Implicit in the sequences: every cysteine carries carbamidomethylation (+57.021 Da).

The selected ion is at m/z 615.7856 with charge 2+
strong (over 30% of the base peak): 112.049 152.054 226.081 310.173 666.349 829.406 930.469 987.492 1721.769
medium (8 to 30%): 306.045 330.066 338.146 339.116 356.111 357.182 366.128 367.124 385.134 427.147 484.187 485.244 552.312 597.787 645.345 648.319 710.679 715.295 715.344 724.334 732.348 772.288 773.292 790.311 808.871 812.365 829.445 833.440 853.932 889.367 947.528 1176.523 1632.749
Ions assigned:
m/z 829.406: y6
m/z 310.173: y2
m/z 666.349: y5
m/z 987.492: y8
m/z 930.469: y7
m/z 226.081: b2-H2O
m/z 552.312: y4
m/z 790.311: b7-H2O
m/z 357.182: internal NEI
m/z 385.134: b4-NH3
m/z 485.244: y8-H2O(2+)
Candidates, best first:
* ENGTYNEIYK (0.99)
Modified residues: none
Chemical formula: C54H79N13O20
Explained intensity: 42%
Cleavages seen: 6 of 9
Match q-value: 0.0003
Protein match: Glutamine-binding periplasmic protein (glnH, P0AEQ5)
Species: Escherichia coli
Neutral mass: 1229.557 Da
Residues whose order the peaks leave open: E1-N2, E7-I8, Y9-K10

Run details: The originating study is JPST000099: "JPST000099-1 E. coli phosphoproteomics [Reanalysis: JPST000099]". Species of origin: Escherichia coli. Experimental condition: extract: phosphopeptide enrichment. The protein sample was treated with trypsin for digestion. MS instrument: TripleTOF 5600.